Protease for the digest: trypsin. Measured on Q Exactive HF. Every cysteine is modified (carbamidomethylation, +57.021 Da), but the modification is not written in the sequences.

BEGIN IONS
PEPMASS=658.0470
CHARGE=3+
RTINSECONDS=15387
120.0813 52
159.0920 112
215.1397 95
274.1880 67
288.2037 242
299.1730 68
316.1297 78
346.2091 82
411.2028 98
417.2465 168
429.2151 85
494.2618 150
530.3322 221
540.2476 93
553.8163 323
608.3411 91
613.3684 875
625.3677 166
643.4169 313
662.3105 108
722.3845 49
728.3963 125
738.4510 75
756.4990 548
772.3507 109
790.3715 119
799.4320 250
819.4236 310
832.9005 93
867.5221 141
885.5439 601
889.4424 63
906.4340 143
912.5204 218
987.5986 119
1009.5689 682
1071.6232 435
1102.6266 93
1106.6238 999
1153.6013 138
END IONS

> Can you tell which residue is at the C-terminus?
It is arginine (R).

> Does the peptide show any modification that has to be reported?
No.

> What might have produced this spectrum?
LGQLAAALQPPLADPLDLR
Certainty: confident, 99%

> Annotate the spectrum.
y(2) (288.2037), b(3) (299.1730), internal PPLAD (494.2618), y(10)++ (553.8163), b(7)-NH3 (608.3411), y(5) (613.3684), b(7) (625.3677), y(6) (728.3963), b(8) (738.4510), y(7) (799.4320), y(8) (912.5204), y(9) (1009.5689), y(10) (1106.6238)
Likely interfering peptide: ELWELLLAAQK/2 at m/z 657.38, with y(3) (346.2091), y(4) (417.2465), b(3) (429.2151), y(5) (530.3322), y(6) (643.4169), y(7) (756.4990), y(8) (885.5439), y(9) (1071.6232)